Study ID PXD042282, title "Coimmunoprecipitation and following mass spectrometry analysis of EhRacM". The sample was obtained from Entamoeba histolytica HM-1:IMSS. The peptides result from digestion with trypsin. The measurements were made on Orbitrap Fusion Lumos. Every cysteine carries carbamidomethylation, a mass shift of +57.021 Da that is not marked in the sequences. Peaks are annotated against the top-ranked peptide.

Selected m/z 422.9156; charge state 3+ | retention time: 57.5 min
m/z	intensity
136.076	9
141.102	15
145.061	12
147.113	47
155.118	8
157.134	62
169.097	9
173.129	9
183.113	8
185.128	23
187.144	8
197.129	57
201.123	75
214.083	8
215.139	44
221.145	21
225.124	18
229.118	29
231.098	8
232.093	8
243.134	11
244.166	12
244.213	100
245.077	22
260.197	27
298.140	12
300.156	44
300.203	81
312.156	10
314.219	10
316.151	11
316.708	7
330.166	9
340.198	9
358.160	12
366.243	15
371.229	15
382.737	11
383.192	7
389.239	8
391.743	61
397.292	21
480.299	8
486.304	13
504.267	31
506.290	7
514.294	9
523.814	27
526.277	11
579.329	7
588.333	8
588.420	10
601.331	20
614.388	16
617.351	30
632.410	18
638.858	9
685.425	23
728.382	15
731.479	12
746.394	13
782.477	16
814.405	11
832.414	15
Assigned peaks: {"147.113": "y1 +K", "244.166": "y2 +P", "614.388": "y5 +ELK", "685.425": "y6 +A", "782.477": "y7 +P", "391.743": "y7++", "243.134": "b2 +EL", "382.737": "y7-H2O++", "225.124": "b2-H2O", "215.139": "a2"}
Match: ELEIPAELKPK
Confidence: secure, 99%
Chemical formula: C58H99N13O18; Monoisotopic mass: 1265.7231 Da; Error: +1.5 ppm; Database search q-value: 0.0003; Measured neutral mass: 1265.725 Da